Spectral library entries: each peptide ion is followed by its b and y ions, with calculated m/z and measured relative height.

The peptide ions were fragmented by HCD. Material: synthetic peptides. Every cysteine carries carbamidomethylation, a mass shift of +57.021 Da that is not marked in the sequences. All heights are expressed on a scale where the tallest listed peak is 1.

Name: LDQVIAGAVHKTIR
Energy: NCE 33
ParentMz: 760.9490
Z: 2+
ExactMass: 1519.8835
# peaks
1292.780 0.02 <y12+> / 1164.721 0.15 <y11+> / 1132.647 0.02 <b11+> / 1065.653 0.73 <y10+> / 1004.552 0.02 <b10+>
952.569 1.00 <y9+> / 881.532 0.65 <y8+> / 824.510 0.11 <y7+> / 768.425 0.02 <b8+> / 753.473 0.13 <y6+>
704.407 0.07 <y13++> / 654.405 0.21 <y5+> / 646.893 0.13 <y12++> / 640.366 0.03 <b6+> / 582.864 0.07 <y11++>
569.329 0.06 <b5+> / 533.330 0.15 <y10++> / 517.346 0.09 <y4+> / 476.788 0.10 <y9++> / 456.245 0.40 <b4+>
441.269 0.04 <y8++> / 389.251 0.10 <y3+> / 357.177 0.97 <b3+> / 288.203 0.07 <y2+> / 229.118 0.14 <b2+>
175.119 0.22 <y1+>

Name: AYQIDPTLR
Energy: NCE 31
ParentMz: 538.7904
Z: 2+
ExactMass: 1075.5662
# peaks
842.473 0.34 <y7+> / 714.414 0.41 <y6+> / 601.330 0.33 <y5+> / 503.272 0.01 <y8++> / 486.303 1.00 <y4+>
476.250 0.01 <b4+> / 421.740 0.01 <y7++> / 389.251 0.02 <y3+> / 363.166 0.16 <b3+> / 301.169 0.04 <y5++>
288.203 0.02 <y2+> / 243.655 0.09 <y4++> / 235.108 0.14 <b2+> / 175.119 0.06 <y1+>

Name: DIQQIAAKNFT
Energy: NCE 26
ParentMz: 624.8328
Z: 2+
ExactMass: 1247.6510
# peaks
1129.600 0.04 <b10+> / 1020.547 0.07 <y9+> / 982.532 0.34 <b9+> / 892.489 0.24 <y8+> / 868.489 0.08 <b8+>
764.430 0.36 <y7+> / 740.394 0.20 <b7+> / 669.357 0.19 <b6+> / 651.346 1.00 <y6+> / 598.320 0.48 <b5+>
580.309 0.45 <y5+> / 567.319 0.02 <y10++> / 565.304 0.44 <b10++> / 510.777 0.36 <y9++> / 509.272 0.47 <y4+>
491.769 0.32 <b9++> / 485.235 0.90 <b4+> / 446.748 0.02 <y8++> / 434.748 0.12 <b8++> / 382.719 0.02 <y7++>
381.177 0.10 <y3+> / 357.177 0.75 <b3+> / 267.134 0.37 <y2+> / 229.118 0.55 <b2+> / 120.066 0.31 <y1+>

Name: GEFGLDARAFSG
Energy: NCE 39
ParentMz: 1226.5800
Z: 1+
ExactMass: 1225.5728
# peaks
1169.559 0.03 <y11+> / 1040.516 0.09 <y10+> / 893.448 0.03 <y9+> / 846.410 0.10 <b8+> / 723.342 0.02 <y7+>
690.309 0.03 <b7+> / 619.272 0.02 <b6+> / 608.315 1.00 <y6+> / 537.278 0.06 <y5+> / 504.245 0.06 <b5+>
391.161 0.18 <b4+> / 334.140 0.11 <b3+> / 310.140 0.05 <y3+> / 187.071 0.19 <b2+> / 163.071 0.05 <y2+>

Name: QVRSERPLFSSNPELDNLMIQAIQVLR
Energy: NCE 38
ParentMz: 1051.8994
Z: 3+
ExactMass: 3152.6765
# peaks
1752.968 0.15 <y15+> / 1526.872 0.21 <y13+> / 1413.788 0.21 <y12+> / 1298.761 0.57 <y11+> / 1263.642 0.09 <b22++>
1184.718 0.24 <y10+> / 1107.552 0.16 <b19++> / 1071.634 0.66 <y9+> / 985.490 0.38 <b17++> / 940.594 0.40 <y8+>
928.469 1.00 <b16++> / 870.955 0.11 <b15++> / 827.510 0.47 <y7+> / 814.413 0.35 <b14++> / 756.411 0.10 <b6+>
749.892 0.15 <b13++> / 701.365 0.30 <b12++> / 699.451 0.33 <y6+> / 644.344 0.09 <b11++> / 628.414 0.20 <y5+>
600.310 0.18 <b5+> / 515.330 0.17 <y4+> / 387.271 0.13 <y3+> / 384.235 0.11 <b3+> / 378.709 0.18 <b6++>
288.203 0.17 <y2+> / 228.134 0.16 <b2+> / 175.119 0.79 <y1+>

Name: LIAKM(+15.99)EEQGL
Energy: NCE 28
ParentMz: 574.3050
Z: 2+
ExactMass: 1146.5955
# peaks
1034.519 0.11 <y9+> / 1016.508 0.11 <b9+> / 959.487 0.13 <b8+> / 921.435 1.00 <y8+> / 850.398 0.16 <y7+>
831.428 0.35 <b7+> / 722.303 0.05 <y6+> / 702.385 0.12 <b6+> / 575.267 0.01 <y5+> / 573.343 0.06 <b5+>
517.763 0.03 <y9++> / 508.758 0.08 <b9++> / 480.247 0.02 <b8++> / 426.307 0.05 <b4+> / 416.218 0.06 <b7++>
317.182 0.10 <y3+> / 298.213 0.08 <b3+> / 227.175 0.68 <b2+> / 189.123 0.56 <y2+> / 132.102 0.33 <y1+>

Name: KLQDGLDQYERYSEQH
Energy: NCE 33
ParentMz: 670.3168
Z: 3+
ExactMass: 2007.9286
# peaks
1239.539 0.02 <y9+> / 1111.480 0.03 <y8+> / 948.417 0.03 <y7+> / 940.924 0.03 <y15++> / 927.437 0.03 <b15++>
898.463 0.01 <b8+> / 884.382 0.02 <y14++> / 863.408 0.05 <b14++> / 820.353 0.10 <y13++> / 819.374 0.03 <y6+>
770.404 0.04 <b7+> / 762.839 0.11 <y12++> / 734.329 0.02 <y11++> / 677.787 0.04 <y10++> / 673.839 0.01 <b11++>
663.273 0.02 <y5+> / 655.377 0.01 <b6+> / 620.273 0.06 <y9++> / 556.244 0.01 <y8++> / 542.293 0.01 <b5+>
500.210 0.03 <y4+> / 485.272 0.09 <b4+> / 413.178 0.02 <y3+> / 410.191 0.01 <y6++> / 370.245 0.06 <b3+>
284.135 0.04 <y2+> / 242.186 0.09 <b2+> / 156.077 1.00 <y1+>